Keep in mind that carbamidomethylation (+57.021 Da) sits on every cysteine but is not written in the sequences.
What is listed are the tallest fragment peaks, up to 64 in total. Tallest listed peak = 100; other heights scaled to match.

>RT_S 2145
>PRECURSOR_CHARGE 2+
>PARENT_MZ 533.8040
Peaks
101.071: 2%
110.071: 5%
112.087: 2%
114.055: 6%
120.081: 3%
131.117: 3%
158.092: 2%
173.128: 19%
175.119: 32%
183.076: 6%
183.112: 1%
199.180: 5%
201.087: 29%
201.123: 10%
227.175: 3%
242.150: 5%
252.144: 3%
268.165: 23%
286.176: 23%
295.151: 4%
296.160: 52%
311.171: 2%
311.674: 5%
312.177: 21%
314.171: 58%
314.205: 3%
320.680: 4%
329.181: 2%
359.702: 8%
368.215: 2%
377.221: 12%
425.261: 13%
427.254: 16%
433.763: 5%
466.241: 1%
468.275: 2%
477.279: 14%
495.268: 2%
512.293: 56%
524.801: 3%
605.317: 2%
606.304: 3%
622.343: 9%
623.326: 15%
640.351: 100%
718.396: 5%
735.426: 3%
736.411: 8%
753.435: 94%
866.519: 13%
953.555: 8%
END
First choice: (ac)-ASLLQSLHR [99%]
Modifications: acetylation on the N-terminus
Molecular formula: C46H79N15O14
Theoretical neutral mass: 1065.5931 Da
Intensity explained: 93%
Bond coverage: 8 of 8
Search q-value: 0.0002
Species: Toxoplasma gondii
Neutral mass: 1065.593 Da
Assigned peaks:
101.071	Imm-Q
110.071	Imm-H
112.087	Imm-R-NH3
114.055	b1
158.092	y1-NH3
173.128	int(SL-CO)
175.119	y1
183.076	b2-H2O
183.112	int(SL-H2O)
199.180	int(LL-CO)
201.087	b2
201.123	int(SL)
227.175	int(LL)
242.150	int(LQ)
286.176	a3
295.151	y2-NH3
296.160	b3-H2O
311.171	int(LQS-H2O)
311.674	y5-H2O++
312.177	y2
314.171	b3
314.205	int(SLL)
320.680	y5++
329.181	int(LQS)
368.215	y6-H2O++
377.221	y6++
425.261	y3
427.254	b4
433.763	y7++
466.241	int(QSLH)
468.275	y8-H2O++
477.279	y8++
495.268	y4-NH3
512.293	y4
524.801	p-H2O++
622.343	y5-H2O
623.326	y5-NH3
640.351	y5
735.426	y6-H2O
736.411	y6-NH3
753.435	y6
866.519	y7
953.555	y8

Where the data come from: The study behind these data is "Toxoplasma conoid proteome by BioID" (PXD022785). This one is from Toxoplasma gondii RH. Experimental condition: strain: RH Δku80 TATi; material: tachyzoites; treatment: biotin; dose: 150 µM; time: 24 h; medium: ED1 medium in human foreskin fibroblasts; extract: streptavidin pulldown. Proteolytic enzyme: trypsin. The experiment used Q Exactive as its mass spectrometer.